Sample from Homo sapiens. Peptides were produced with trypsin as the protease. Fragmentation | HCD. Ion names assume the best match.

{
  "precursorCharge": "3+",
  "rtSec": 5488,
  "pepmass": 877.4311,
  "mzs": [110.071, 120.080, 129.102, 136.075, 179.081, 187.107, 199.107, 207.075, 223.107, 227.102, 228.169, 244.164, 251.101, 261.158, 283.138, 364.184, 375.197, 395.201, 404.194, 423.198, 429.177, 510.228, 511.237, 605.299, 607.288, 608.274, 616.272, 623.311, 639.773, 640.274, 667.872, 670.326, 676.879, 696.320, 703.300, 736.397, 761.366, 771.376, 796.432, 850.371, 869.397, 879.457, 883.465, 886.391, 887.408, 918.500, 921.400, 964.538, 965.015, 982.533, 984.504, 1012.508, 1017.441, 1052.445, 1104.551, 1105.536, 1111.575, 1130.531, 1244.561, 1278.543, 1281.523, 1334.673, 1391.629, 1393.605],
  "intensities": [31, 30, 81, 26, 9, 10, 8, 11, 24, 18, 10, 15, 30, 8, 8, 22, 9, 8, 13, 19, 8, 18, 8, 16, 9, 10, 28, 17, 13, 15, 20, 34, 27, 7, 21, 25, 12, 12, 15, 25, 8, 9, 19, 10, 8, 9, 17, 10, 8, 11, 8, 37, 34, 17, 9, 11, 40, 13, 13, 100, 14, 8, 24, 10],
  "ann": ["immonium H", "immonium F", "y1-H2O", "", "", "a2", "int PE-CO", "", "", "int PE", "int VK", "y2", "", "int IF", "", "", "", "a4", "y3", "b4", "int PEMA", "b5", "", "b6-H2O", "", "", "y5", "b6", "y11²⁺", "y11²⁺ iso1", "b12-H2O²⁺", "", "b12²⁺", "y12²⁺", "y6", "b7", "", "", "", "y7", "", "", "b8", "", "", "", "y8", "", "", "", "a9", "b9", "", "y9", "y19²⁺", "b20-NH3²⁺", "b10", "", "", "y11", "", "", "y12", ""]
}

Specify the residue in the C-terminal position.
It is lysine (K).

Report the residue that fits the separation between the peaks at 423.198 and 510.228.
The residue mass of serine (S) is 87.032, which matches the gap of 87.030.

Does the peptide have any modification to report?
Yes, namely carbamidomethylation on C21.

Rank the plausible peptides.
DVAHSIIFEVKLPEMAFSPDC(+57.02)PK
Confidence: almost certain, 99%
Looks chimeric with: SYLFNIMDTPGHVNF [z=2] - b2 (251.101) | b3 (364.184) | y6 (670.326) | y7 (771.376) | y9 (1017.441) | y11 (1244.561)